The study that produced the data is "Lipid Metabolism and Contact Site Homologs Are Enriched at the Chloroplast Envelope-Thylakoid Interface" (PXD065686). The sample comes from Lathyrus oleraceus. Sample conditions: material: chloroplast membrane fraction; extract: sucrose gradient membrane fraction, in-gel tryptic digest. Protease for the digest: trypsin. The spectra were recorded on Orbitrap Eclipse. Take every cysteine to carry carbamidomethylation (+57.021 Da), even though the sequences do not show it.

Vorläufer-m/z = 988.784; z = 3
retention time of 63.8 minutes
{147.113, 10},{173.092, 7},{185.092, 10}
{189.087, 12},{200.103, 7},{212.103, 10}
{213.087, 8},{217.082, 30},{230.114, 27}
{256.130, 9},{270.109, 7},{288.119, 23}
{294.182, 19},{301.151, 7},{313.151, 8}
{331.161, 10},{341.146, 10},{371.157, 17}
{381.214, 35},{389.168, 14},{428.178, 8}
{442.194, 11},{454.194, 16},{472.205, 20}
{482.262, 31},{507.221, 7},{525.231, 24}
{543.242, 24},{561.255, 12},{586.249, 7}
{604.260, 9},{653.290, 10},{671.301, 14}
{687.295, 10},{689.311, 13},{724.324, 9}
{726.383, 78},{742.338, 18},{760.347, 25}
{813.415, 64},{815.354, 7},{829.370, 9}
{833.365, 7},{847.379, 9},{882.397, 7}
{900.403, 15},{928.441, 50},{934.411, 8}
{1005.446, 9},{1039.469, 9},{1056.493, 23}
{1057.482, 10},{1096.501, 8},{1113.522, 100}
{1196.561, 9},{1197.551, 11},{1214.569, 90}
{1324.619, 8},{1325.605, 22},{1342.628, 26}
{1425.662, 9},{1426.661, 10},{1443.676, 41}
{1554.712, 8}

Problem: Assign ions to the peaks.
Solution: 147.11 is y1 +K | 294.18 is y2 +F | 381.21 is y3 +S | 482.26 is y4 +T | 726.38 is y6 +PF | 813.42 is y7 +S | 928.44 is y8 +D | 1056.49 is y9 +Q | 1113.52 is y10 +G | 1214.57 is y11 +T | 1342.63 is y12 +Q | 1443.68 is y13 +T | 217.08 is b2 +SE | 288.12 is b3 +A | 389.17 is b4 +T | 561.26 is b6 +TA | 689.31 is b7 +Q | 760.35 is b8 +A | 847.38 is b9 +S | 1005.45 is b11 +AS | 1039.47 is y9-NH3 | 1096.50 is y10-NH3 | 1196.56 is y11-H2O | 1197.55 is y11-NH3 | 1324.62 is y12-H2O | 1325.61 is y12-NH3 | 1425.66 is y13-H2O | 1426.66 is y13-NH3 | 1554.71 is y14-NH3 | 270.11 is b3-H2O | 371.16 is b4-H2O | 472.21 is b5-H2O | 543.24 is b6-H2O | 671.30 is b7-H2O | 742.34 is b8-H2O | 829.37 is b9-H2O | 900.40 is b10-H2O | 189.09 is a2 | 173.09 is internal AT | 185.09 is internal SP | 200.10 is internal AQ | 212.10 is internal TQ-H2O | 230.11 is internal TQ | 301.15 is internal TAQ | 313.15 is internal TQT-H2O | 331.16 is internal TQT | 428.18 is internal QDSP

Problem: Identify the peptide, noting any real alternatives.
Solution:
  SEATTAQASASSAETQTQTGQDSPFTSFK (99%)

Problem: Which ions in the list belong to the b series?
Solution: b2, b3, b4, b6, b7, b8, b9 and b11.